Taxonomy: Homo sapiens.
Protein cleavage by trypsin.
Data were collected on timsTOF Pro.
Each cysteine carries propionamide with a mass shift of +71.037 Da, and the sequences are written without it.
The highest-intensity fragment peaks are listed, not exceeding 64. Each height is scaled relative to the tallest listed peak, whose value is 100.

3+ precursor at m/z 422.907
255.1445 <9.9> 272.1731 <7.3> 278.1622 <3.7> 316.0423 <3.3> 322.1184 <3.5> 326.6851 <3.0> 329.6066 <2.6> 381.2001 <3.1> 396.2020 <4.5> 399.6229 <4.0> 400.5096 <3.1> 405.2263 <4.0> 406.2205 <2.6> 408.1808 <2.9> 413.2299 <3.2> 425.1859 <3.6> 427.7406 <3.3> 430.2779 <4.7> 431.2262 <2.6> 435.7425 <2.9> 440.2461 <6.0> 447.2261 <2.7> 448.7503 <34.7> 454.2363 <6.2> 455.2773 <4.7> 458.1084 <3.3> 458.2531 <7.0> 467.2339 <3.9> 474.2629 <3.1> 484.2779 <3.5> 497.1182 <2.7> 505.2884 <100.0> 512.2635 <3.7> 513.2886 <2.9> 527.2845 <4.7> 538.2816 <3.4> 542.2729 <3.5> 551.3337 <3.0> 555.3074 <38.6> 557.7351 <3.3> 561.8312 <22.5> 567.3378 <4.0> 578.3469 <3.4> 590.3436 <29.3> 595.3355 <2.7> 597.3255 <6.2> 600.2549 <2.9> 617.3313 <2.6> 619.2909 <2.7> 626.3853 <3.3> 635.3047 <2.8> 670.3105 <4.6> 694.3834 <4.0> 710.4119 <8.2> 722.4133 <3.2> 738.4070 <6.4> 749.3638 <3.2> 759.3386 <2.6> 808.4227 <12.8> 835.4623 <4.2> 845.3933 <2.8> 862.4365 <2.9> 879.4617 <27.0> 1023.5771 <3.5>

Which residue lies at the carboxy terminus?
Arginine (R)

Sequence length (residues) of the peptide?
It has 11 residues.

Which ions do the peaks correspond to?
m/z 272.1731: y2
m/z 458.2531: y3
m/z 555.3074: y4
m/z 413.2299: y6++
m/z 448.7503: y7++
m/z 505.2884: y8++
m/z 561.8312: y9++
m/z 590.3436: y10++
m/z 255.1445: y2-NH3
m/z 440.2461: y3-H2O
m/z 538.2816: y4-NH3
m/z 694.3834: y5-NH3
m/z 808.4227: y6-NH3
m/z 879.4617: y7-NH3
m/z 455.2773: internal IANR

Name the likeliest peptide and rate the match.
1. SGIIANRPWPR	0.99

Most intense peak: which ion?
What appears at m/z 505.2884 is y8++, namely the last 8 residues (IANRPWPR), charge 2+.

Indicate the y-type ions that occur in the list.
y2, y3, y4, y6, y7, y8, y9 and y10.

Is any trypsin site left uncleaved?
No site was missed.

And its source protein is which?
Adenylate cyclase type 2 (ADCY2, Q08462), residues 669 to 679.